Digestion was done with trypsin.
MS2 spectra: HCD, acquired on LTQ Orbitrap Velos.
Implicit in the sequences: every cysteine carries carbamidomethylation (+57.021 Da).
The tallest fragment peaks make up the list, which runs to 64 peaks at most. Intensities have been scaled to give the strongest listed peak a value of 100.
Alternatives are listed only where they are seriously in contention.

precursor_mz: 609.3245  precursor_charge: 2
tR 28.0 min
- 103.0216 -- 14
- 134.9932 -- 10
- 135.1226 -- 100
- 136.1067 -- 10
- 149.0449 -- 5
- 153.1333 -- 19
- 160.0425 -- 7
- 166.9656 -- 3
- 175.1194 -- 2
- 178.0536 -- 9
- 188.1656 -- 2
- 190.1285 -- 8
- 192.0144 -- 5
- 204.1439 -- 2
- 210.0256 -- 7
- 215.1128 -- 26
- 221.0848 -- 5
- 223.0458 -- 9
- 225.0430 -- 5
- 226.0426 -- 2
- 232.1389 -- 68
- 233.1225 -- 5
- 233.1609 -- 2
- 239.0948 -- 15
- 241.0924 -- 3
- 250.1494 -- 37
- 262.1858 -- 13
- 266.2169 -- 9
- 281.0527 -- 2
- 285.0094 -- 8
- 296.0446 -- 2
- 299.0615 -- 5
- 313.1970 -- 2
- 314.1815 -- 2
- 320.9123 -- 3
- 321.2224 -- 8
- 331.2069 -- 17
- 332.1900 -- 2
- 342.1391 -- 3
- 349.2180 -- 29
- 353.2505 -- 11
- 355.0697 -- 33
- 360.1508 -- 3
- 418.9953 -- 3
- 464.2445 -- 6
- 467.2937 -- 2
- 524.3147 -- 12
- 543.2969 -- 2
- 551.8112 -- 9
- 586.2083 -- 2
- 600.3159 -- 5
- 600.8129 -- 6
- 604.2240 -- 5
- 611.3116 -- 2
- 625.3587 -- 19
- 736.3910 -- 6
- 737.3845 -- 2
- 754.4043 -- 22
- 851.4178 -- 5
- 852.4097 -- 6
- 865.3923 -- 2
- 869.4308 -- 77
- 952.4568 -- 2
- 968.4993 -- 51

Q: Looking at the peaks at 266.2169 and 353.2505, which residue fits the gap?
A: The gap comes to 87.0336. The residue that fits is serine (S), residue mass 87.0320.

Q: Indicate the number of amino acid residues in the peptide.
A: Peptide length = 11 residues.

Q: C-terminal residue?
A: Residue: lysine (K).

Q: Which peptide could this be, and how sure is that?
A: DK[+6.0201]VDETGNSLK[+6.0201], 99%

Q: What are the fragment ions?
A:
y1-18: 135.1226
y8: 869.4308
b2-18: 232.1389
y9: 968.4993
b2: 250.1494
b3: 349.2180
y7: 754.4043
y6: 625.3587
y1: 153.1333
b3-18: 331.2069
y5: 524.3147
y3: 353.2505
y1-17: 136.1067
y2: 266.2169
y10^2+: 551.8112
a3: 321.2224
y7-18: 736.3910
precursor-17^2+: 600.8129
y8-17: 852.4097
b4: 464.2445
b2-17: 233.1225
y8-18: 851.4178
precursor-18^2+: 600.3159
int. TGNS: 360.1508
y7-17: 737.3845
b8: 865.3923
b3-17: 332.1900
y10-17^2+: 543.2969
y4: 467.2937

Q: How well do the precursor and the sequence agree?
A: The calculated m/z comes out at 609.3242, for an error of +0.5 ppm.

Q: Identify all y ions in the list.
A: y1, y2, y3, y4, y5, y6, y7, y8, y9 and y10.

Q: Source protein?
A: DNA topoisomerase 2-alpha (Top2a, Q01320), residues 276 to 286.

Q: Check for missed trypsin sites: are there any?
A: There are none.